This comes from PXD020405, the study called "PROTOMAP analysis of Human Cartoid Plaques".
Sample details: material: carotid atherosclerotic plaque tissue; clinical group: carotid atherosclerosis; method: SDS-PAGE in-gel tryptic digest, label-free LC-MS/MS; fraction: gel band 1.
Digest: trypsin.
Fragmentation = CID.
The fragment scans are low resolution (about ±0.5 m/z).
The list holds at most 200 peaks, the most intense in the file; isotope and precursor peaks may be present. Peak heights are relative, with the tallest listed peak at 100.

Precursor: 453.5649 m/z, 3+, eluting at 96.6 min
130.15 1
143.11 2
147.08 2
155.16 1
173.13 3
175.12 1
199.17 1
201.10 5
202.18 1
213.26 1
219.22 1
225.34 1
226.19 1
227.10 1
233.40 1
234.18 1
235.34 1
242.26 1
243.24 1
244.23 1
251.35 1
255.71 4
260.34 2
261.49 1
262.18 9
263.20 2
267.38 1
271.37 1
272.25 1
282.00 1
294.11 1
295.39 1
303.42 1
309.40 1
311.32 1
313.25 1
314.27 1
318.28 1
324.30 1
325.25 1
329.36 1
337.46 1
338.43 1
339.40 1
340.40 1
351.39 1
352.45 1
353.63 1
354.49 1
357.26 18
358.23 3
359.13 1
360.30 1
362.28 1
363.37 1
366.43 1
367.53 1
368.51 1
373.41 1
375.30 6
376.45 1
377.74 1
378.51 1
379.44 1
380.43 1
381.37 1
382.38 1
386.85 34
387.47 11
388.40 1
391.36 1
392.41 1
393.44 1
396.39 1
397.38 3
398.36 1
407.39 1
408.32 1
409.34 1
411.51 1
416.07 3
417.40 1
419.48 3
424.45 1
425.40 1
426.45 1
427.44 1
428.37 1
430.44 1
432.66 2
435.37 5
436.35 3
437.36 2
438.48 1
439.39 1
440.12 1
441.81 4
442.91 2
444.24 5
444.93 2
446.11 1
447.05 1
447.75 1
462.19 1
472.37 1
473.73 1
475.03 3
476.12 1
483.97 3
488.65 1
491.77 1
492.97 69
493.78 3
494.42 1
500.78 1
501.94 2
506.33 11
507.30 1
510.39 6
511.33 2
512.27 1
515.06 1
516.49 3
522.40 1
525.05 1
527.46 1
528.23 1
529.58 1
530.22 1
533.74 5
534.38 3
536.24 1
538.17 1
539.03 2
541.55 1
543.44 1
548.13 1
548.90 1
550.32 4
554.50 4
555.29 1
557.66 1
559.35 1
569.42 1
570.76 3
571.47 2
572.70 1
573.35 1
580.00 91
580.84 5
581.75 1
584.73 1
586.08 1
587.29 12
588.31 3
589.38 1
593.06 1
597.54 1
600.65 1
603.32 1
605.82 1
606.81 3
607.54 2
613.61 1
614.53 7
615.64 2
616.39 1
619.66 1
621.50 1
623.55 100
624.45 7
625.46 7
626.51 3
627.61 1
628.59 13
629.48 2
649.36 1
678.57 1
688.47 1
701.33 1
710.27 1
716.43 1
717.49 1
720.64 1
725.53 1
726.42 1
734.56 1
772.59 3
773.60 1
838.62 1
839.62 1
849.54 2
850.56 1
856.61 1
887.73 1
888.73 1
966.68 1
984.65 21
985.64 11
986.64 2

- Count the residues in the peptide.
  A total of 14 residues.

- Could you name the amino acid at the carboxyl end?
  K = lysine.

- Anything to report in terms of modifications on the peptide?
  No modification to report.

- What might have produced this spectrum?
  * EGTSLGEVGGPDLK [very high]

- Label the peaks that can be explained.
  587.29 y12²⁺ | 386.85 b8²⁺ | 550.32 b12²⁺ | 357.26 b4-H2O or y3-H2O | 492.97 y10²⁺ or b11²⁺ | 984.65 y10 or b11

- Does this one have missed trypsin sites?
  Count: 0.

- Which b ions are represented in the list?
  b8 and b12.

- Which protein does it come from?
  Nidogen-2 (NID2, Q14112), residues 367 to 380.